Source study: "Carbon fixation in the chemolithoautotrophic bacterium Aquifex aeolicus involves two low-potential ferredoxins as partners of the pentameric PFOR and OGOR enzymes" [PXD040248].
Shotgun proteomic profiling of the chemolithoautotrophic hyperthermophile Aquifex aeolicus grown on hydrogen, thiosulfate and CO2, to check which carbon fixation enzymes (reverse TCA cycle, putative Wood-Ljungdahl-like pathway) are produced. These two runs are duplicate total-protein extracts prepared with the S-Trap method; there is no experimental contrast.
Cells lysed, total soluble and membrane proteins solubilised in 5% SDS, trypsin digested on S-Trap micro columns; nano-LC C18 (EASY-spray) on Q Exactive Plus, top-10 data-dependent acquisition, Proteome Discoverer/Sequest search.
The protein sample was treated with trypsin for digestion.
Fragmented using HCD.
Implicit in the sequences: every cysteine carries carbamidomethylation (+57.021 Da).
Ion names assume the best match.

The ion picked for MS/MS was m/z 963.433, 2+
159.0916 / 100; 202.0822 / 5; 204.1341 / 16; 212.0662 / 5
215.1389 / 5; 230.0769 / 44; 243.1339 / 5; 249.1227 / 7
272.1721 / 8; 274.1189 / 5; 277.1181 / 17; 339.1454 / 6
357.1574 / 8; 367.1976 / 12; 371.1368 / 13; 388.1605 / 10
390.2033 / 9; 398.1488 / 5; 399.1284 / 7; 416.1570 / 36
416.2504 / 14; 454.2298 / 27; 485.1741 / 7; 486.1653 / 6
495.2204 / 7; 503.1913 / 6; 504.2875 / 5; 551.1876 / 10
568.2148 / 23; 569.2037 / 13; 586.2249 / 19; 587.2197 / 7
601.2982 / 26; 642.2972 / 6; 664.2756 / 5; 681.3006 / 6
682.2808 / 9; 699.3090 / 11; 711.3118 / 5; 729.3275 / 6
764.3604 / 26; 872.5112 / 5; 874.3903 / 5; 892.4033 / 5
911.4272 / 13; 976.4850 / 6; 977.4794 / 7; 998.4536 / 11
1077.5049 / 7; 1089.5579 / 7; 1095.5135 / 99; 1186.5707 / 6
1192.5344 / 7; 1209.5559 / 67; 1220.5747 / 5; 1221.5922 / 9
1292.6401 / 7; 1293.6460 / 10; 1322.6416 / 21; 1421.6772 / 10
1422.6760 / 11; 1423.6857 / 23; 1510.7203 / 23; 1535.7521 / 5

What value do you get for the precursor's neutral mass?
Neutral mass = 2 × (m/z − 1.00728) = 1924.851 Da.

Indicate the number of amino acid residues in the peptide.
Number of residues: 16.

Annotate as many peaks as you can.
204.13 is y2 | 367.20 is y3 | 454.23 is y4 | 601.30 is y5 | 764.36 is y6 | 911.43 is y7 | 998.45 is y8 | 1095.51 is y9 | 1209.56 is y10 | 1322.64 is y11 | 1423.69 is y12 | 1510.72 is y13 | 230.08 is b2 | 416.16 is b3 | 503.19 is b4 | 1077.50 is y9-H2O | 1192.53 is y10-NH3 | 212.07 is b2-H2O | 398.15 is b3-H2O | 399.13 is b3-NH3 | 485.17 is b4-H2O | 486.17 is b4-NH3 | 586.22 is b5-H2O | 699.31 is b6-H2O | 202.08 is a2 | 388.16 is a3 | 215.14 is internal-TI | 274.12 is internal-WS | 495.22 is internal-PSFY | 729.33 is internal-PSFYFS | 159.09 is imm(W)

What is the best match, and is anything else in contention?
DNWSTINPSFYFSYGK
Reliability: highly likely
Lower-ranked matches: nothing close

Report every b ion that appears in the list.
b2, b3 and b4.

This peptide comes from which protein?
Outer membrane protein c (oprC, O66812), residues 150 to 165.

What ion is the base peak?
Assignment for m/z 159.0916: imm(W), i.e. the immonium ion of tryptophan.

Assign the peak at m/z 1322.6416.
The identity of the m/z 1322.6416 peak is y11: the last 11 residues (INPSFYFSYGK), charge 1+.